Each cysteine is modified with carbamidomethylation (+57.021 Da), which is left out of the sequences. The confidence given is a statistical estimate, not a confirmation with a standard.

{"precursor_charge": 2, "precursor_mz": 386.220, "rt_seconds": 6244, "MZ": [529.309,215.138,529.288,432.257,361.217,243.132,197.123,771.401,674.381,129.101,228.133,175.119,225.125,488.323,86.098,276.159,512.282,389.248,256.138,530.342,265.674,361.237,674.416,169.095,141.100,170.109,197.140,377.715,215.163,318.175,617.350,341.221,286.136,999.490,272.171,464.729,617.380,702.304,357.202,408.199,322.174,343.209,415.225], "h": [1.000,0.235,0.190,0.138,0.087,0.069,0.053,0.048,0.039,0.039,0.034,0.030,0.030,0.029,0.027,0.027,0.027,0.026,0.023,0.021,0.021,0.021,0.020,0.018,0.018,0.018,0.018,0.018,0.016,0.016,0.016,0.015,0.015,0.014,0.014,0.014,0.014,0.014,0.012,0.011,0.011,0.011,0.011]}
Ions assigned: immonium L/I 86.10, internal-PA 169.10, y1 175.12, a2 215.14, b2-H2O 225.13, b2 243.13, b3-H2O 322.17, y3-H2O 343.21, y3 361.22, y4-NH3 415.23, y4 432.26, y5-NH3 512.28, y5 529.31
Best match: EIPASVR
How sure: 0.95
Modifications: none
Molecular formula: C33H58N10O11
Theoretical neutral mass: 770.4287 Da
Share of listed intensity explained: 67%
Bond coverage: 4 of 6

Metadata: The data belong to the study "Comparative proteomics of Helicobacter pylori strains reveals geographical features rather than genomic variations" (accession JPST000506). Conditions of this sample: organism: Helicobacter pylori. The proteins underwent trypsin digestion.